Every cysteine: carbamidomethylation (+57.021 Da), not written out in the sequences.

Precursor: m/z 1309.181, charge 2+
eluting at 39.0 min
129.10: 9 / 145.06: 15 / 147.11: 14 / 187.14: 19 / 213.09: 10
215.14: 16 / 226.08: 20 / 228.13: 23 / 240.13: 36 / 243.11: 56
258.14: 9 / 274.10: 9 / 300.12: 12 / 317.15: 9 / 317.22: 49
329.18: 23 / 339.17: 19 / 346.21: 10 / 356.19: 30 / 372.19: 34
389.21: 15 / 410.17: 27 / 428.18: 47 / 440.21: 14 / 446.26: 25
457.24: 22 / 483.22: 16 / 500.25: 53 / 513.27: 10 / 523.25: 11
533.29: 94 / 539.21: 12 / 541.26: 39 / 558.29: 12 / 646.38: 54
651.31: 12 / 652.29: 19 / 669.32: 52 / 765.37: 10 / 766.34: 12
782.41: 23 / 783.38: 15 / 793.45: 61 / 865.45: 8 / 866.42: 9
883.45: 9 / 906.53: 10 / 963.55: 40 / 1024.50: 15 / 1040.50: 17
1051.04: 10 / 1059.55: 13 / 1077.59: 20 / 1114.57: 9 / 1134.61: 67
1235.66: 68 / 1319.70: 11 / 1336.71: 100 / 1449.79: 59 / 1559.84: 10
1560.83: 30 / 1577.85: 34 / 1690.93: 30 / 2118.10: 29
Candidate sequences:
  (+43.01)-TLNQPDSQLQLTTGNGLFLSEGLK, 0.75
Neutral mass: 2616.347 Da
Marked peaks:
129.10: 9 [y_1-18] / 145.06: 15 [b_1] / 147.11: 14 [y_1] / 187.14: 19 [int LT-28] / 213.09: 10 [int PD]
215.14: 16 [int LT] / 226.08: 20 [?] / 228.13: 23 [int LN] / 240.13: 36 [b_2-18] / 243.11: 56 [int NQ]
258.14: 9 [b_2] / 274.10: 9 [int SEG] / 300.12: 12 [int PDS] / 317.15: 9 [?] / 317.22: 49 [y_3]
329.18: 23 [int SQL] / 339.17: 19 [?] / 346.21: 10 [?] / 356.19: 30 [int LNQ] / 372.19: 34 [b_3]
389.21: 15 [?] / 410.17: 27 [?] / 428.18: 47 [int QPDS] / 440.21: 14 [?] / 446.26: 25 [y_4]
457.24: 22 [int SQLQ] / 483.22: 16 [b_4-17] / 500.25: 53 [b_4] / 513.27: 10 [?] / 523.25: 11 [?]
533.29: 94 [y_5] / 539.21: 12 [?] / 541.26: 39 [int PDSQL] / 558.29: 12 [?] / 646.38: 54 [y_6]
651.31: 12 [?] / 652.29: 19 [?] / 669.32: 52 [int PDSQLQ] / 765.37: 10 [?] / 766.34: 12 [?]
782.41: 23 [?] / 783.38: 15 [?] / 793.45: 61 [y_7] / 865.45: 8 [?] / 866.42: 9 [?]
883.45: 9 [?] / 906.53: 10 [y_8] / 963.55: 40 [y_9] / 1024.50: 15 [?] / 1040.50: 17 [b_9]
1051.04: 10 [y_20-17^2] / 1059.55: 13 [y_20^2] / 1077.59: 20 [y_10] / 1114.57: 9 [y_21-18^2] / 1134.61: 67 [y_11]
1235.66: 68 [y_12] / 1319.70: 11 [?] / 1336.71: 100 [y_13] / 1449.79: 59 [y_14] / 1559.84: 10 [y_15-18]
1560.83: 30 [y_15-17] / 1577.85: 34 [y_15] / 1690.93: 30 [y_16] / 2118.10: 29 [y_20]

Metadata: Sample origin: Homo sapiens. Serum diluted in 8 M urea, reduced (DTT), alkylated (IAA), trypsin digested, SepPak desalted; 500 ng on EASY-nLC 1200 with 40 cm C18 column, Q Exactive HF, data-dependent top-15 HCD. Sample conditions: material: serum; clinical group: HLA-conferred type 1 diabetes risk; time: time of delivery. Protein digestion was performed with trypsin. Peptides were fragmented with HCD and the spectra were recorded on Q Exactive HF.